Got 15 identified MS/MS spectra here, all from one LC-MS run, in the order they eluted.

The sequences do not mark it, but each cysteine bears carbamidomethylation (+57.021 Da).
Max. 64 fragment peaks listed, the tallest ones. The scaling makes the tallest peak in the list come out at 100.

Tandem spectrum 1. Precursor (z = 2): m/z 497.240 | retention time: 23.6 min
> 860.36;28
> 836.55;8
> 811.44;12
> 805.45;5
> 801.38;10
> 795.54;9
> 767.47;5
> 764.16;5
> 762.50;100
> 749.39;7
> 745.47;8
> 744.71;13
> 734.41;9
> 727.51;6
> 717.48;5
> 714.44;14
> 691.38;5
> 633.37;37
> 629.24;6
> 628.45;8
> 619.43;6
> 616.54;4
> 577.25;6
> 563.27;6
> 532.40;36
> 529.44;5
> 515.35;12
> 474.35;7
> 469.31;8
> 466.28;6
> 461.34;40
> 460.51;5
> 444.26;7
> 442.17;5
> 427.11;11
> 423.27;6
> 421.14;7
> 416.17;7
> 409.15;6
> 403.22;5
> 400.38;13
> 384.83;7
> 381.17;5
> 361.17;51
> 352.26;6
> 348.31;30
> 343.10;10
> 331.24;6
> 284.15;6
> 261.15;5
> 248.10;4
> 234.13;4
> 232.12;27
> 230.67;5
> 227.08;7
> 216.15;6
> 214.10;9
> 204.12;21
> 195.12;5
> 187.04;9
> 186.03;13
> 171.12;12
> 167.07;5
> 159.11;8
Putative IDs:
1. CAETALNSK (prob. 0.99)
Peak labels: {"a2": 204.12, "b2-H2O": 214.10, "y2-H2O": 216.15, "b2": 232.12, "y2": 234.13, "y3-NH3": 331.24, "b3-H2O": 343.10, "y3": 348.31, "b3": 361.17, "y4": 461.34, "y5-NH3 or b5-H2O": 515.35, "y5": 532.40, "y6": 633.37, "y7": 762.50}

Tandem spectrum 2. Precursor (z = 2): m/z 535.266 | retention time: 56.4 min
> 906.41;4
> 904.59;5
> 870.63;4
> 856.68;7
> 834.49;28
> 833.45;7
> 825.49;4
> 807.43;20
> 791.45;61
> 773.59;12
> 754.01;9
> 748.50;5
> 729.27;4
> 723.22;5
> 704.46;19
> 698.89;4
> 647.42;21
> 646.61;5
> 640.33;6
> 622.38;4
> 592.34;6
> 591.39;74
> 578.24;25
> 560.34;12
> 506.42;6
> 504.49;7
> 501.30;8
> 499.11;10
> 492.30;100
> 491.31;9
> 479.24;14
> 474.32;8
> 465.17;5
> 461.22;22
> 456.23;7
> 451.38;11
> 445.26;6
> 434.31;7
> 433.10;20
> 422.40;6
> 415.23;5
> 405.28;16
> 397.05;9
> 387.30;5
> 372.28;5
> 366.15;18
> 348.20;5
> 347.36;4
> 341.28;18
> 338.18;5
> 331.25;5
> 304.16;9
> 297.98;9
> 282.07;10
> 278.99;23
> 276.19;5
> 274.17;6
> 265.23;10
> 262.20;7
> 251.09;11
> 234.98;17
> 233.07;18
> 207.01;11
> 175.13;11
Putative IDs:
1. YDSLVSTER (prob. 0.99)
Peak labels: {"y1": 175.13, "a2": 251.09, "b2": 278.99, "y2": 304.16, "a3": 338.18, "b3-H2O": 348.20, "b3": 366.15, "y3": 405.28, "b4-H2O": 461.22, "b4": 479.24, "y4": 492.30, "b5-H2O": 560.34, "b5": 578.24, "y5": 591.39, "y5 13C": 592.34, "b6-H2O": 647.42, "y6": 704.46, "b7-H2O": 748.50, "y7": 791.45, "y8": 906.41}

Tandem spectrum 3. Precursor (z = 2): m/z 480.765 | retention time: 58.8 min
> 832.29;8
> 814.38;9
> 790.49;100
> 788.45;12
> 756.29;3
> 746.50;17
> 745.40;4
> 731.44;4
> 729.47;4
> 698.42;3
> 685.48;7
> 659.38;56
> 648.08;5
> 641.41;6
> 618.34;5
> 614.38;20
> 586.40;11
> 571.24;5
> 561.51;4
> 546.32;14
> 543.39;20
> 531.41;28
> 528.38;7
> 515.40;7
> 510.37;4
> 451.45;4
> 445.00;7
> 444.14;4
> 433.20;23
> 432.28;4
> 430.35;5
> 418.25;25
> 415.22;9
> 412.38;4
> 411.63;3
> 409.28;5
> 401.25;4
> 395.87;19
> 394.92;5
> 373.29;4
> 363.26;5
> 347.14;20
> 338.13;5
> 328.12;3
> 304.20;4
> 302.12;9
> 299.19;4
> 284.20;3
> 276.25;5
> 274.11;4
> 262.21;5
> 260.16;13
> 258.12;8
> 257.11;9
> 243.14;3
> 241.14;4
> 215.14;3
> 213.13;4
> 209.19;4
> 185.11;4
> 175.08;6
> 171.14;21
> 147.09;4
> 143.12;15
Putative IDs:
1. AVMQLAAEK (prob. 0.99)
Peak labels: {"a2": 143.12, "y1": 147.09, "b2": 171.14, "a3": 274.11, "y2": 276.25, "b3-H2O": 284.20, "b3": 302.12, "y3": 347.14, "y7^2+": 395.87, "y4-NH3": 401.25, "y4": 418.25, "b4": 430.35, "y5": 531.41, "b5": 543.39, "a6": 586.40, "b6": 614.38, "y6-H2O": 641.41, "y6": 659.38, "b7": 685.48, "y7": 790.49, "b8": 814.38}

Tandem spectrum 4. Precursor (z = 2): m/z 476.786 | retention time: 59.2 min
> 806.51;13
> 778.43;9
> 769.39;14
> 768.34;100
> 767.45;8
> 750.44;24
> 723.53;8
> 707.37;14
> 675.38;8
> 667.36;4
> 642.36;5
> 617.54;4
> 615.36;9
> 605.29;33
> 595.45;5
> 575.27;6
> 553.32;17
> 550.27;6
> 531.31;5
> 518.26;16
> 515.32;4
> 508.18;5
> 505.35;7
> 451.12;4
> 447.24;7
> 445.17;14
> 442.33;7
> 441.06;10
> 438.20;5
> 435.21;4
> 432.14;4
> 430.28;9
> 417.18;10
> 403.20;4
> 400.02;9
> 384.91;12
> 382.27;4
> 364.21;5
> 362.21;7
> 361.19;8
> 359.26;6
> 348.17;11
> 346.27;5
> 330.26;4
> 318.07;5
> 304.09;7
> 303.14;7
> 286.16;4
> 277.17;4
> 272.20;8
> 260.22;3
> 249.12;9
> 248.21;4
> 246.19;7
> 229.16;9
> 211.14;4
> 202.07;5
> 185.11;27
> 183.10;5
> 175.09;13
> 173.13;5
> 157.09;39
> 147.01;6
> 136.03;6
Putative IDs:
1. IATNPALPR (prob. 0.98)
Peak labels: {"a2 or y1-H2O": 157.09, "y1": 175.09, "b2": 185.11, "y2": 272.20, "y5^2+": 277.17, "b3": 286.16, "b4-H2O": 382.27, "y7^2+": 384.91, "b6-H2O": 550.27, "y5": 553.32, "y6": 667.36, "y7-H2O or a8": 750.44, "y7": 768.34, "y7 13C": 769.39, "b8": 778.43}

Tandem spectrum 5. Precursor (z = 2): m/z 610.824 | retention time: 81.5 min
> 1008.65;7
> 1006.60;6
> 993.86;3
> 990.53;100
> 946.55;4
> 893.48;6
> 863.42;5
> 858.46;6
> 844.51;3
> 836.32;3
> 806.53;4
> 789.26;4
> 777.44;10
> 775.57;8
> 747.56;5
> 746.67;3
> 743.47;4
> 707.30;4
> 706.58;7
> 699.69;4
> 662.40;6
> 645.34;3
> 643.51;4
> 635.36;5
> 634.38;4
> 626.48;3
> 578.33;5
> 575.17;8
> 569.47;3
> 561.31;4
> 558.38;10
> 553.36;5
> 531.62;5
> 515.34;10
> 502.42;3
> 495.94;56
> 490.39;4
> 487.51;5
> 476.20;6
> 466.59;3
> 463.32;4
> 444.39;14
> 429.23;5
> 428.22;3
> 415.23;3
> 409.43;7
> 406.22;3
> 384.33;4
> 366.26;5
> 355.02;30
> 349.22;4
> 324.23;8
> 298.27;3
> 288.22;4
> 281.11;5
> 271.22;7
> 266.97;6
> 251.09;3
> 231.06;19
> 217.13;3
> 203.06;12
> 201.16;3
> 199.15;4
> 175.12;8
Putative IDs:
1. MVPSYQAPLSK (prob. 0.99)
Peak labels: {"a2": 203.06, "y2-NH3": 217.13, "b2": 231.06, "b4": 415.23, "y4": 444.39, "y9^2+": 495.94, "y5": 515.34, "b5": 578.33, "y6": 643.51, "b7": 777.44, "y7": 806.53, "y8": 893.48, "y9": 990.53}

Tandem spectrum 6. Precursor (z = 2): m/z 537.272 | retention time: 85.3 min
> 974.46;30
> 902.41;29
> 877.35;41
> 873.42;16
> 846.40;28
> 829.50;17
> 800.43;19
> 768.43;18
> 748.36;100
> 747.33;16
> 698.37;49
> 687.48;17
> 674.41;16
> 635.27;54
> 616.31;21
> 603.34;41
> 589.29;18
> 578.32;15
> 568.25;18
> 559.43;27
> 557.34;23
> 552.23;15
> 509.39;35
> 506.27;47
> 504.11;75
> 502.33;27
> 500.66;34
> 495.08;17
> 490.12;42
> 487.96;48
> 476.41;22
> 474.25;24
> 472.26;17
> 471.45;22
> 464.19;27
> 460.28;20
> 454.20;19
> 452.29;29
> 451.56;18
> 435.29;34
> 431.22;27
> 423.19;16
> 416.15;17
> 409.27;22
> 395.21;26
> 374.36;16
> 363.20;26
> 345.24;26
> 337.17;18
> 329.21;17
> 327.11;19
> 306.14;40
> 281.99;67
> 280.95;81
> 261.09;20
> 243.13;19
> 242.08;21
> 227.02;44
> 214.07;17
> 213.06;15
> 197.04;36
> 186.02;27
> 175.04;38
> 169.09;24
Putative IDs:
1. VPELEAEMR (prob. 0.99)
Peak labels: {"a2": 169.09, "y1": 175.04, "b2": 197.04, "y2": 306.14, "y3": 435.29, "y8^2+": 487.96, "y4": 506.27, "b5": 568.25, "y5": 635.27, "y6": 748.36, "b7": 768.43, "y7": 877.35, "y8": 974.46}

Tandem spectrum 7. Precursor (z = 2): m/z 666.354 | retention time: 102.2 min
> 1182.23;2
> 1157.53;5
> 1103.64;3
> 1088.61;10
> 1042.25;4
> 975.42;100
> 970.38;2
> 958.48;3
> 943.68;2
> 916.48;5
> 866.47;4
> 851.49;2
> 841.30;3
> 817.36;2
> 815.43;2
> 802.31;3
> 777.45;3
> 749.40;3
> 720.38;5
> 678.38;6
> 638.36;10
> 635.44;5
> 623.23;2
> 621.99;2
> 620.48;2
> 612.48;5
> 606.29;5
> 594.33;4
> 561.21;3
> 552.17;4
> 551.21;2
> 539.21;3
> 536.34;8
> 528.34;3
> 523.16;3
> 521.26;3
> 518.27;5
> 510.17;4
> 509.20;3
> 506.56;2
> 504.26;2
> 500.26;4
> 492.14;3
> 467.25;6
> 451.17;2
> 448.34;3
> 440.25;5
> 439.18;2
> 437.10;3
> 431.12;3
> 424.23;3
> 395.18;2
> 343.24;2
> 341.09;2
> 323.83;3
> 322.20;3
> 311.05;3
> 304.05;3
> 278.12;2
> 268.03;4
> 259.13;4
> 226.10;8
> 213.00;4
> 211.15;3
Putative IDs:
1. DLKPENVVFDR (prob. 0.99)
Peak labels: {"b2-H2O": 211.15, "y4-H2O": 518.27, "y4": 536.34, "y5": 635.44, "y6": 749.40, "y8-NH3": 958.48, "y8": 975.42, "y9": 1103.64, "b10": 1157.53}

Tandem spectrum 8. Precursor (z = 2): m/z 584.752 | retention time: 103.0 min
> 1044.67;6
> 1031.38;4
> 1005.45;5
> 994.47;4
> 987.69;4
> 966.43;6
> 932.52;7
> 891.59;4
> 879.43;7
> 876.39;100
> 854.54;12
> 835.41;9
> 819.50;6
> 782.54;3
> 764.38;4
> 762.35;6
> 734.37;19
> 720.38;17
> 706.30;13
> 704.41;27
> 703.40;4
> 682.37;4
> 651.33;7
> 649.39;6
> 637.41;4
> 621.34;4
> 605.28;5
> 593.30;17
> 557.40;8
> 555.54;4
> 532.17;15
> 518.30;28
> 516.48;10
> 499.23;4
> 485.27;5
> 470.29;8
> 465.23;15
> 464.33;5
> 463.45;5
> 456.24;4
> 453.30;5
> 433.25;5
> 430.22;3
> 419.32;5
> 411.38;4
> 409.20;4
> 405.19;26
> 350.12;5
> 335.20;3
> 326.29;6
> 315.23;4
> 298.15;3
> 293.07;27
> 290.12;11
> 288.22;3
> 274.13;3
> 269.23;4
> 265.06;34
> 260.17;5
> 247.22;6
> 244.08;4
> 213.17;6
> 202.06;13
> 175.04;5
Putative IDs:
1. YEGDWLDDR (prob. 0.99)
Peak labels: {"y1": 175.04, "a2": 265.06, "y2": 290.12, "b2": 293.07, "b3": 350.12, "y3": 405.19, "b4": 465.23, "y4": 518.30, "b5": 651.33, "y5": 704.41, "b6": 764.38, "y6": 819.50, "y7": 876.39, "b7": 879.43, "a8": 966.43, "b8": 994.47, "y8": 1005.45}

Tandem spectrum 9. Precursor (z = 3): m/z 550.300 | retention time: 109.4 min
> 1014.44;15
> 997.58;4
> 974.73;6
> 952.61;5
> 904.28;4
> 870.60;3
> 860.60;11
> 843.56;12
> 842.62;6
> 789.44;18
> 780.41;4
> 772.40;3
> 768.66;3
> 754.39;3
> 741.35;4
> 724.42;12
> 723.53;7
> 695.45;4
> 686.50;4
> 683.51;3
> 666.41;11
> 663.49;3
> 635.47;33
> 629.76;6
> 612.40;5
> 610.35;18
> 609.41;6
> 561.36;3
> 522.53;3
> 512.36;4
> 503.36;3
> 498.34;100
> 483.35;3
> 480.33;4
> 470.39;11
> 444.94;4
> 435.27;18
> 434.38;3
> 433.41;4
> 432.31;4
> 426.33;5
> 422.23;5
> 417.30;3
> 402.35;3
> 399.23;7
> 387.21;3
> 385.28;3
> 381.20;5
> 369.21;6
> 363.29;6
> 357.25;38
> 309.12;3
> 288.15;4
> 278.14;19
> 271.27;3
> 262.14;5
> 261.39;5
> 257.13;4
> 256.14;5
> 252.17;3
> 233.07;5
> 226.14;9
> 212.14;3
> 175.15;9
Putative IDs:
1. YNLHFNPQHPLIR (prob. 0.99)
Peak labels: {"y1": 175.15, "y2-NH3": 271.27, "b2": 278.14, "y2": 288.15, "a3": 363.29, "y4-H2O": 480.33, "y4": 498.34, "y9^2+": 561.36, "y5": 635.47, "y11^2+": 686.50, "b6-NH3": 772.40, "b6": 789.44, "y7-NH3": 843.56, "y7": 860.60, "y8": 974.73, "b8": 1014.44}

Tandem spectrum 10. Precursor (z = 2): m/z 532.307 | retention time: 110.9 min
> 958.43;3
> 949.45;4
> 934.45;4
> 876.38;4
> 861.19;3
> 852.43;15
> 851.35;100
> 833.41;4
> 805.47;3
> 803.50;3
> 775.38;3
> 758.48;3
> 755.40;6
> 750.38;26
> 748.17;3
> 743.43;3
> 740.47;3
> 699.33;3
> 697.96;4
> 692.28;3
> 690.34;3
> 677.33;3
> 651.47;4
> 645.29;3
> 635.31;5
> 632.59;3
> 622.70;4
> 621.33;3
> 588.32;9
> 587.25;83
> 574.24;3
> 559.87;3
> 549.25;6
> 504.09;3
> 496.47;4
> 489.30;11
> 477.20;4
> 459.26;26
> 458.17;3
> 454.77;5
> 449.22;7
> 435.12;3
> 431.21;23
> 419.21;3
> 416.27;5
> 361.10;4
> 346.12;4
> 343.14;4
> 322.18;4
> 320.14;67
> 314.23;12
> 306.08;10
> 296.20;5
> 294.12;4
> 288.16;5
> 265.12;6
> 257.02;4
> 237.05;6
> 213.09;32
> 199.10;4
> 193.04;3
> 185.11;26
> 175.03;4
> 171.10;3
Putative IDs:
1. LVTYPAIMR (prob. 0.99)
Peak labels: {"y1": 175.03, "a2": 185.11, "b2": 213.09, "y2-H2O": 288.16, "y5^2+": 294.12, "b3-H2O": 296.20, "y2": 306.08, "b3": 314.23, "y3": 419.21, "a4": 449.22, "b4-H2O": 459.26, "b4": 477.20, "b5": 574.24, "y5": 587.25, "y5 13C": 588.32, "b6": 645.29, "b7-H2O": 740.47, "y6": 750.38, "b7": 758.48, "y7-H2O": 833.41, "y7": 851.35, "y7 13C": 852.43}

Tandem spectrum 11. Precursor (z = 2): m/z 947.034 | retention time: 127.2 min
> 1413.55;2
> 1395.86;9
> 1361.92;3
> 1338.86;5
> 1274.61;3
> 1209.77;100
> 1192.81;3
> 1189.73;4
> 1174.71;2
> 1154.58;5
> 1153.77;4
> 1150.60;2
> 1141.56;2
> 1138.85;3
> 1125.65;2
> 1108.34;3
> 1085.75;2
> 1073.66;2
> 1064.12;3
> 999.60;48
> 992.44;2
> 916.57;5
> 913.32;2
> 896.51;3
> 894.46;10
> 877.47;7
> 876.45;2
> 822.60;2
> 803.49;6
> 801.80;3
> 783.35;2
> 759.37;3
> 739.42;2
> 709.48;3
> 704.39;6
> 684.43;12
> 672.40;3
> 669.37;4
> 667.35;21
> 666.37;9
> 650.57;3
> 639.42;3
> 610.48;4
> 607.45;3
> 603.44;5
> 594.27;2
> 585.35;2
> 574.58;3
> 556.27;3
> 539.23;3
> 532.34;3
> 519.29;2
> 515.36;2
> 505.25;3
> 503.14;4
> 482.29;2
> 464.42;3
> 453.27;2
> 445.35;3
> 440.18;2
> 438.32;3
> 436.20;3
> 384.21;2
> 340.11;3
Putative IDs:
1. VNVGQGEPIPVVTAATNVK (prob. 0.90)
Peak labels: {"y5-NH3": 515.36, "y5": 532.34, "y6-H2O": 585.35, "y6": 603.44, "b7-H2O": 666.37, "b7-NH3": 667.35, "b7": 684.43, "y7": 704.39, "y8": 803.49, "b9-H2O": 876.45, "b9-NH3": 877.47, "b9": 894.46, "y10": 999.60, "b11-NH3": 1073.66, "b12": 1189.73, "y12-NH3": 1192.81, "y12": 1209.77, "y13": 1338.86, "b14": 1361.92, "y14": 1395.86}

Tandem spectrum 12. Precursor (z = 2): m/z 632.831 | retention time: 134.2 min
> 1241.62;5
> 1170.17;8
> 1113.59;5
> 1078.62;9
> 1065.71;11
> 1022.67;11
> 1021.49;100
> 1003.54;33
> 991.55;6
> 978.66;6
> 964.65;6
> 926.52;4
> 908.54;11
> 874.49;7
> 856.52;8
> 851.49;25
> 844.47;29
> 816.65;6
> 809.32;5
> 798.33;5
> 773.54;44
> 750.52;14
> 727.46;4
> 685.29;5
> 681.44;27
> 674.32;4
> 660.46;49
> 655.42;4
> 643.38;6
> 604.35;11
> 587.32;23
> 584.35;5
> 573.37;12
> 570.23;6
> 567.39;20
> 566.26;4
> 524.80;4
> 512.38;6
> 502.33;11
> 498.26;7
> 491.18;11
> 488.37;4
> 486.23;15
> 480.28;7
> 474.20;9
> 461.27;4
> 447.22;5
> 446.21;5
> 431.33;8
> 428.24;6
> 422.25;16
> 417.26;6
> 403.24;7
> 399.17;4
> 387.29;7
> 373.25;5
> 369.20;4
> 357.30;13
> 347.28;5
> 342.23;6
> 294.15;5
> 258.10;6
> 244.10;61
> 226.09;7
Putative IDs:
1. GESFYNPLIPK (prob. 0.90)
Peak labels: {"y2-H2O": 226.09, "y2": 244.10, "y3": 357.30, "b4-H2O": 403.24, "b5-H2O": 566.26, "y5": 567.39, "b5": 584.35, "y10^2+": 604.35, "y6": 681.44, "y7": 844.47, "b8": 908.54, "y8": 991.55, "b9-H2O": 1003.54, "b9": 1021.49, "b9 13C": 1022.67, "y9": 1078.62}

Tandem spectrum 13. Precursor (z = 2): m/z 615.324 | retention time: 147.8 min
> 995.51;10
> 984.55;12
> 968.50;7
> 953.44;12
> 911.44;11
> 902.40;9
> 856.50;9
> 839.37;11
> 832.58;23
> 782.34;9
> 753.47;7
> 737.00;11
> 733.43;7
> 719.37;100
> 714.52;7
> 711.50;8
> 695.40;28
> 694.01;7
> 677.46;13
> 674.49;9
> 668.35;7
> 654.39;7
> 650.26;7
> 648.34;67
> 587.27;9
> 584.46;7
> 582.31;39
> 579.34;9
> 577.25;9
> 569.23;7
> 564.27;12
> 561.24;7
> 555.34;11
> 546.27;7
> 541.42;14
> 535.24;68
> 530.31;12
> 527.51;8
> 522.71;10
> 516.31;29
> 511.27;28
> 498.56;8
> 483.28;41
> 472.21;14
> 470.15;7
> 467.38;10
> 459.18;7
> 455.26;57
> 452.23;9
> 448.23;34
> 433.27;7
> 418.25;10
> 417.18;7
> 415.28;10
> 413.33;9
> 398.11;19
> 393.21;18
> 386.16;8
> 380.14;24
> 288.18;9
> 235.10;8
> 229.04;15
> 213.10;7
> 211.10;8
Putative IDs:
1. FSYIALSCLR (prob. 0.99)
Peak labels: {"b2": 235.10, "y2": 288.18, "b3-H2O": 380.14, "b3": 398.11, "y3": 448.23, "a4": 483.28, "b4": 511.27, "y4": 535.24, "b5-H2O": 564.27, "b5": 582.31, "y5": 648.34, "b6-H2O": 677.46, "b6": 695.40, "y6": 719.37, "b7": 782.34, "y7": 832.58, "y8": 995.51}

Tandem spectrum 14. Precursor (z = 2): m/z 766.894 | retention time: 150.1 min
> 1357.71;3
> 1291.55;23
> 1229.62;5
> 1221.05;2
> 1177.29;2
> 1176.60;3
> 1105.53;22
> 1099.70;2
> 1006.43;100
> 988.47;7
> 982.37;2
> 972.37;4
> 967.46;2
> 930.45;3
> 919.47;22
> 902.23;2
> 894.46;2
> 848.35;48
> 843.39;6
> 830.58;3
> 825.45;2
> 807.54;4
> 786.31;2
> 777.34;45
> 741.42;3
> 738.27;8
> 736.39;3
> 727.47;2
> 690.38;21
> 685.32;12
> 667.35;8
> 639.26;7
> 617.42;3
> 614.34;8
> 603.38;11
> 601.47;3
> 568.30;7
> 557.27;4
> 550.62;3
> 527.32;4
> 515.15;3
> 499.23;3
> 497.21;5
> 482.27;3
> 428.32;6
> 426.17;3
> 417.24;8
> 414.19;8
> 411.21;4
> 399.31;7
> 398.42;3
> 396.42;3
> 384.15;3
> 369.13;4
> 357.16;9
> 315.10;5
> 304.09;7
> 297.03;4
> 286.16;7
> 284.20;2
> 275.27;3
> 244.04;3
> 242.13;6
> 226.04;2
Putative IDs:
1. IQDAVSAASSWLER (prob. 0.99)
Peak labels: {"b2": 242.13, "y2-H2O": 286.16, "y2": 304.09, "b3": 357.16, "y3-H2O": 399.31, "b4-NH3": 411.21, "y3": 417.24, "b4": 428.32, "a5": 499.23, "b5": 527.32, "y4": 603.38, "b6": 614.34, "b7-H2O": 667.35, "b7": 685.32, "y5": 690.38, "b8-H2O": 738.27, "y6": 777.34, "b9-H2O": 825.45, "b9": 843.39, "y7": 848.35, "y8": 919.47, "b10": 930.45, "y9-H2O": 988.47, "y9": 1006.43, "y10": 1105.53, "y11": 1176.60, "b12": 1229.62, "y12": 1291.55}

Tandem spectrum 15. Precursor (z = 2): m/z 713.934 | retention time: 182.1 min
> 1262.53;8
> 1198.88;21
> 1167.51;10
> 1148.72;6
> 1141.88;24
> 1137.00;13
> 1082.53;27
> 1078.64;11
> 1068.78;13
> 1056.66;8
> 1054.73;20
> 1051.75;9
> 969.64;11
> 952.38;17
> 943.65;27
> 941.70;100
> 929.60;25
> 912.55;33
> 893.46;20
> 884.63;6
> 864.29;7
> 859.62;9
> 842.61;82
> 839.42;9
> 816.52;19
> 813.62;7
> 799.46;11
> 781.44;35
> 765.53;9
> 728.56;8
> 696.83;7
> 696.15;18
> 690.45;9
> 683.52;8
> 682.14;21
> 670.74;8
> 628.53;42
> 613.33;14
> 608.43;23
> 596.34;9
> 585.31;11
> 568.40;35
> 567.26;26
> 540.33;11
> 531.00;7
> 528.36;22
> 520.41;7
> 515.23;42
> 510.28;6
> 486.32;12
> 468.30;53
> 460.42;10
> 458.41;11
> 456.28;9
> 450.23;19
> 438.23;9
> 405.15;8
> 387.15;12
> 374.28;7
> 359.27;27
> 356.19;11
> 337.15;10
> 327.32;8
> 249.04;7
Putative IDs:
1. EVGSLVDVLGVVLK (prob. 0.99)
Peak labels: {"y3": 359.27, "y4": 458.41, "b5-H2O": 468.30, "b5": 486.32, "y5": 515.23, "b6": 585.31, "y6": 628.53, "b8-H2O": 781.44, "b8": 799.46, "y8": 842.61, "a9": 884.63, "b9": 912.55, "y9": 941.70, "b10": 969.64, "y10": 1054.73, "b11": 1068.78, "y11": 1141.88, "y12": 1198.88}

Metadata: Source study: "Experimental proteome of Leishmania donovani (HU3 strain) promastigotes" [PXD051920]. organism=Leishmania donovani. Mid-log promastigotes lysed in SDS/urea buffer; S-Trap trypsin digestion or short-run SDS-PAGE in-gel digestion with trypsin or chymotrypsin; C18 desalting; nanoLC (180 min gradient, C18) on LTQ-Orbitrap Velos Pro, top-20 DDA with dynamic exclusion. Sample details: strain: HU3; material: promastigote cells; time: mid-logarithmic growth phase; medium: RPMI with 10% fetal bovine serum and hemin. Digestion enzyme: trypsin. Tandem mass spectra were obtained on LTQ Orbitrap Velos. Expect fragment mass errors of up to 0.5 m/z.